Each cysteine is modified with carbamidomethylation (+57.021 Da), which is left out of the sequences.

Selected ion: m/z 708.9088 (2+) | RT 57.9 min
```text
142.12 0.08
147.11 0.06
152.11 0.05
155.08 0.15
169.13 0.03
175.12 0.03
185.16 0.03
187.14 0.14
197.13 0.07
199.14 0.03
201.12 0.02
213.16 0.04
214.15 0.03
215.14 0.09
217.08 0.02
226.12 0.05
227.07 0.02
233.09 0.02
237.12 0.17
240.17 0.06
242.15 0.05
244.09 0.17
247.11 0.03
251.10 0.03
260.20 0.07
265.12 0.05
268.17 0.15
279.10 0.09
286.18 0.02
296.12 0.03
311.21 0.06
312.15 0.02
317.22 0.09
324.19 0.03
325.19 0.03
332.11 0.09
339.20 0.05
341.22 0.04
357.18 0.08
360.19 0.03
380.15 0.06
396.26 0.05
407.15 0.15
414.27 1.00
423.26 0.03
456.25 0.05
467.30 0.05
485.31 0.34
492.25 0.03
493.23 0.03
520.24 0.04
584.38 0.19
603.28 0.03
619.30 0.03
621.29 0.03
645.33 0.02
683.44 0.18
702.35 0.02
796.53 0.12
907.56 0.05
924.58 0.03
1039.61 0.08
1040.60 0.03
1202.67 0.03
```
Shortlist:
#1 LTYDQLVVAPGIK (prob. 99%)
PTMs: none; Molecular formula: C66H109N15O19; Mass error: +0.4 ppm; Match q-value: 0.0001; From protein: Sulfide:quinone oxidoreductase, mitochondrial (MMYC01_203765, A0A175W8U5); Location: 140-152; Neutral mass: 1415.803 Da; Order not fixed by the main ion series: L1-T2
Annotated peaks: y1 at 147.11, internal PG at 155.08, internal LV-CO at 185.16, a2 at 187.14, b2-H2O at 197.13, internal VV at 199.14, internal LV at 213.16, internal QL-CO at 214.15, b2 at 215.14, internal APG at 226.12, internal TY-CO at 237.12, internal QL at 242.15, internal DQ at 244.09, internal TY-H2O at 247.11, internal YD-CO at 251.10, y2 at 260.20, internal TY at 265.12, internal VAP at 268.17, internal YD at 279.10, y3 at 317.22, internal VAPG at 325.19, internal APGI at 339.20, internal QLV at 341.22, internal DQL at 357.18, b3-H2O at 360.19, internal TYD at 380.15, y4-H2O at 396.26, internal YDQ at 407.15, y4 at 414.27, internal DQLV at 456.25, y5 at 485.31, b4 at 493.23, internal YDQL at 520.24, y6 at 584.38, b5-H2O at 603.28, b5 at 621.29, y7 at 683.44, y8 at 796.53, y9-NH3 at 907.56, y9 at 924.58, y10 at 1039.61, y11 at 1202.67

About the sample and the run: The sample material stems from Madurella mycetomatis. Recorded for this sample: strain: MM55; material: mycelia; treatment: iron limitation; time: 7 days; medium: iron-deplete yeast nitrogen base with glucose and glutamine, pH 6.5; extract: SDS lysate, FASP tryptic digest. The digesting enzyme was trypsin. The instrument in this experiment was Q Exactive; ions were fragmented by HCD.